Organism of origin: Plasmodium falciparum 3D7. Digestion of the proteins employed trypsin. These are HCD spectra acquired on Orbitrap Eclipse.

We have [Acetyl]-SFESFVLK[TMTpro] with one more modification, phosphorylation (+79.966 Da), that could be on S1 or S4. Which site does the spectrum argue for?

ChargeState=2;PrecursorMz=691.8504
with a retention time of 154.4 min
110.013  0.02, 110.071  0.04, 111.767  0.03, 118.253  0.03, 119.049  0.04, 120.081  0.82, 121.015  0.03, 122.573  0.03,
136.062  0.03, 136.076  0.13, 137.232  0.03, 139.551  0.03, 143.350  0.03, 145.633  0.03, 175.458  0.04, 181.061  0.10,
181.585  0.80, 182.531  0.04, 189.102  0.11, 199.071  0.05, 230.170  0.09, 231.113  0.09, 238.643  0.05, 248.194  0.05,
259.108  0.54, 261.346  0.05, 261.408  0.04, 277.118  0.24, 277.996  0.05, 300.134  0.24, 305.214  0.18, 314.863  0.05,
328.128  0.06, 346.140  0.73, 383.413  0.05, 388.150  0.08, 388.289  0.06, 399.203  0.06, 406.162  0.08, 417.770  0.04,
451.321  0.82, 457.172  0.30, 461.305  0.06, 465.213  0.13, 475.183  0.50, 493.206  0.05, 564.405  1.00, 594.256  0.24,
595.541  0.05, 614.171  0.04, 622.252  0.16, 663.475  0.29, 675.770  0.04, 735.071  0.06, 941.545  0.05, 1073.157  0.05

On the basis of b2+ at 277.118 and b3+ at 406.162, the site that fits is S4, not S1. The position is S4, as in [Acetyl]-SFES[Phospho]FVLK[TMTpro].

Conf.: near certain, 99%
Explained peaks:
120.08,F immonium
259.11,b2-H2O+
277.12,b2+
305.21,tag ion
388.15,b3-H2O+
406.16,b3+
451.32,y1+
475.18,b4-H3PO4+
564.41,y2+
622.25,b5-H3PO4+
663.48,y3+